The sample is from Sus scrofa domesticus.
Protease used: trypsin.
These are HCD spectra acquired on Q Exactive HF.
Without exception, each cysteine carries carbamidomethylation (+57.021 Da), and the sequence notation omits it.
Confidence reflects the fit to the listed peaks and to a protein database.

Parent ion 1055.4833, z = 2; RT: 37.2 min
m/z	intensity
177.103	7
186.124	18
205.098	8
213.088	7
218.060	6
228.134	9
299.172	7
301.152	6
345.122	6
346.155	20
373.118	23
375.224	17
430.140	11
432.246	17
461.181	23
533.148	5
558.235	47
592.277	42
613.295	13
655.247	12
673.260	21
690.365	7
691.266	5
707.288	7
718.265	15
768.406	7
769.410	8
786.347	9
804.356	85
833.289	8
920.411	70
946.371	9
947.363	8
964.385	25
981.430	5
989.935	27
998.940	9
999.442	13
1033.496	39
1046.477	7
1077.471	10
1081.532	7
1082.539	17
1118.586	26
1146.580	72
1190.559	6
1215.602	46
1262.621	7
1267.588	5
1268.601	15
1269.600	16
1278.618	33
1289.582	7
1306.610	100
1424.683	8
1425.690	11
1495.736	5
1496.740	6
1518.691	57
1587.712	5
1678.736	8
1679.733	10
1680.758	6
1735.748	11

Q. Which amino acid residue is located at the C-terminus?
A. Leucine or isoleucine, symbol L/I.

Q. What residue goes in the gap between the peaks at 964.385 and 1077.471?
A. The gap comes to 113.086. The residue that fits is leucine or isoleucine (L/I), residue mass 113.084.

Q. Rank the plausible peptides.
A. GFVTERDDILCPDCGKDI - confident

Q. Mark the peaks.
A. a2+ (177.103), internal GK (186.124), b2+ (205.098), internal PD (213.088), internal CG (218.060), internal GKD (301.152), internal CGK (346.155), internal CPD (373.118), y3+ (375.224), internal PDCG (430.140), y4+ (432.246), internal DCGK (461.181), internal CPDC (533.148), internal PDCGK (558.235), y5+ (592.277), internal PDCGKD (673.260), y7-H2O+ (786.347), y7+ (804.356), b8+ (920.411), y8-H2O+ (946.371), y8-NH3+ (947.363), y8+ (964.385), b17-NH3++ (981.430), b17++ (989.935), b9+ (1033.496), parent-H2O++ (1046.477), y9+ (1077.471), a10+ (1118.586), b10+ (1146.580), y10+ (1190.559), a11+ (1278.618), b11-NH3+ (1289.582), b11+ (1306.610), b13+ (1518.691), b14+ (1678.736), b14+ isotope (1679.733), b15+ (1735.748)

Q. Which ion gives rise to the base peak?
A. The annotation at m/z 1306.610 is b11+, which stands for the first 11 residues (GFVTERDDILC), charge 1+.